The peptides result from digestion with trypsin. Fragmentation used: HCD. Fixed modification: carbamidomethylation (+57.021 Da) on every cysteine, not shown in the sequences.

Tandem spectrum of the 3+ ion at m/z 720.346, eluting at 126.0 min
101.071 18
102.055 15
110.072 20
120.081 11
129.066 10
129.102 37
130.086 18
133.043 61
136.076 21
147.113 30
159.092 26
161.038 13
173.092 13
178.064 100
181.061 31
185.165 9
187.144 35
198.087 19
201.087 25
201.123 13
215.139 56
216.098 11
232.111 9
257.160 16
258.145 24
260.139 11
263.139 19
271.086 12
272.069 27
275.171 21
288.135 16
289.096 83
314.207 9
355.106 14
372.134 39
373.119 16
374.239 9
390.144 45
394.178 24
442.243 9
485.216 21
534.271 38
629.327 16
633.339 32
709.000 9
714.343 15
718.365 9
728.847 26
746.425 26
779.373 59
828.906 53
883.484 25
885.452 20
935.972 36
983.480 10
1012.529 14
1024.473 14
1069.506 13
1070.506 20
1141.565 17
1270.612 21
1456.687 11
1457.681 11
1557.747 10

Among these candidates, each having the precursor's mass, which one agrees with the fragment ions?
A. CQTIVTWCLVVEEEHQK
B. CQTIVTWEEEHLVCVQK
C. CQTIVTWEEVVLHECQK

B: CQTIVTWEEEHLVCVQK. b and y ions that find a matching peak: 12 for A, 20 for B and 14 for C.

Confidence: very strong, 99%
Ion assignments:
ion	m/z
Q immonium	101.071
E immonium	102.055
H immonium	110.072
y1-H2O	129.102
y1-NH3	130.086
a1	133.043
y1	147.113
W immonium	159.092
int(TI-CO)	187.144
int(VT)	201.123
int(TI)	215.139
y2-H2O	257.160
y2-NH3	258.145
int(TW-CO)	260.139
b2-H2O	271.086
b2-NH3	272.069
y2	275.171
int(TW)	288.135
b2	289.096
int(TIV)	314.207
b3-H2O	372.134
b3-NH3	373.119
y3	374.239
b3	390.144
y7²⁺	442.243
b4-H2O	485.216
y4	534.271
y5	633.339
precursor-H2O³⁺	714.343
y11²⁺	728.847
y6	746.425
y12²⁺	779.373
y13²⁺	828.906
y7	883.484
y14²⁺	885.452
y15²⁺	935.972
y8	1012.529
y9	1141.565
y10	1270.612
y11	1456.687
y11 M+1	1457.681
y12	1557.747